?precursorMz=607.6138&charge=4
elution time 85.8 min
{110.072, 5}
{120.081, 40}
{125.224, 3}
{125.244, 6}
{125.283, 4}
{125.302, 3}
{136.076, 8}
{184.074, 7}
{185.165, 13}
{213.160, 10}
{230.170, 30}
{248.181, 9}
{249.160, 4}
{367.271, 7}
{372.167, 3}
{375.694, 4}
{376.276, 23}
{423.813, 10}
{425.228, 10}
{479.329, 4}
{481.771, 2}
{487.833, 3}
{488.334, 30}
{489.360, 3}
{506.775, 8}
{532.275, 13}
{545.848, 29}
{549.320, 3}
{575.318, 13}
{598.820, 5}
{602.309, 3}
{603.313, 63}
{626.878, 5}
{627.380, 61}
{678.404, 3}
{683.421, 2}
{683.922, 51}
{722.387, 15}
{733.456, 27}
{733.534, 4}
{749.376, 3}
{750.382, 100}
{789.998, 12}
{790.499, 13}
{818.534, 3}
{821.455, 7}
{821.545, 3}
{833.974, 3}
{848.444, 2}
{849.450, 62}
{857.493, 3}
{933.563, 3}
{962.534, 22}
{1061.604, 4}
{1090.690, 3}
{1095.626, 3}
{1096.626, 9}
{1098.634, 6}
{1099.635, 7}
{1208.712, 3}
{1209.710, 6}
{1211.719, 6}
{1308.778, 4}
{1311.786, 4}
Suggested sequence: [+229.1629]-GMGGAFVLVLYDELK[+229.1629]K[+229.1629]
Reliability: low
Alternatives: [+229.1629]-GMGGAFVLVLYDEIK[+229.1629]K[+229.1629] [low]
These differ only by I and L, which have the same mass.
Observed mass: 2426.426 Da
Annotation (first sequence):
* 120.081 = imm(F)
* 136.076 = imm(Y)
* 185.165 = internal VL-CO
* 213.160 = internal VL
* 230.170 = cleaved tag
* 367.271 = y2++
* 376.276 = y1
* 423.813 = y3++
* 479.329 = y4-H2O++
* 488.334 = y4++
* 532.275 = b4
* 545.848 = y5++
* 575.318 = a5
* 603.313 = b5
* 627.380 = y6++
* 683.922 = y7++
* 722.387 = a6
* 733.456 = y8++
* 733.534 = y2
* 750.382 = b6
* 789.998 = y9++
* 790.499 = y9++ iso1
* 821.455 = a7
* 849.450 = b7
* 962.534 = b8
* 1061.604 = b9
* 1090.690 = y5

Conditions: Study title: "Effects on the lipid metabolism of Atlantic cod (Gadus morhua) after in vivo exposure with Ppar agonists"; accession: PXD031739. Species sampled: Gadus morhua. Juvenile male Atlantic cod were injected with the Ppar agonists WY-14,643 or GW501516 at low and high dose, or with solvent control. Liver proteomics with TMT 10-plex labelling was used to study effects on lipid metabolism. The sample: material: liver. Digest: trypsin. Instrument = Q Exactive; fragmentation = HCD.